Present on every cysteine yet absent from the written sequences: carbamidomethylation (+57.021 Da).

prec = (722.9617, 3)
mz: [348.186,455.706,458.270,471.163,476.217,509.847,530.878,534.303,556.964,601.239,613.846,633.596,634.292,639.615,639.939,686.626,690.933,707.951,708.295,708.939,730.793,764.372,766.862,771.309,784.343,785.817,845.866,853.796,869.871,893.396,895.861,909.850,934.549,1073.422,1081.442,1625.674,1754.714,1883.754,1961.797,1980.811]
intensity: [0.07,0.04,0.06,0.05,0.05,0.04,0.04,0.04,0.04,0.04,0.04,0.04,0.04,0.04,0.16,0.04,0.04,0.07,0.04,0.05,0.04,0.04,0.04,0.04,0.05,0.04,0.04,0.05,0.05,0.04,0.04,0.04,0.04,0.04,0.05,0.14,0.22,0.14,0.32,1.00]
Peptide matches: {"ADPEEFDKYDGEFM(+15.99)ESNK": "90%"}
PTMs: oxidation on M14
Calculated mass: 2165.8735 Da
Cleavages seen: 5 of 17
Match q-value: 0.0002
From protein: ferroxidase (hephl1a, A0A6P6LAU2)
Residues whose order the peaks leave open: A1-D2, F6-E15, S16-K18
Marked peaks:
1980.811 → y(16)
1754.714 → y(14)
1883.754 → y(15)
1625.674 → y(13)
348.186 → y(3)
893.396 → y(8)-CH4SO
730.793 → y(12)-H2O++

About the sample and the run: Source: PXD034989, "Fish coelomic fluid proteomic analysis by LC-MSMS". The protease used was trypsin. Spectra from timsTOF Pro.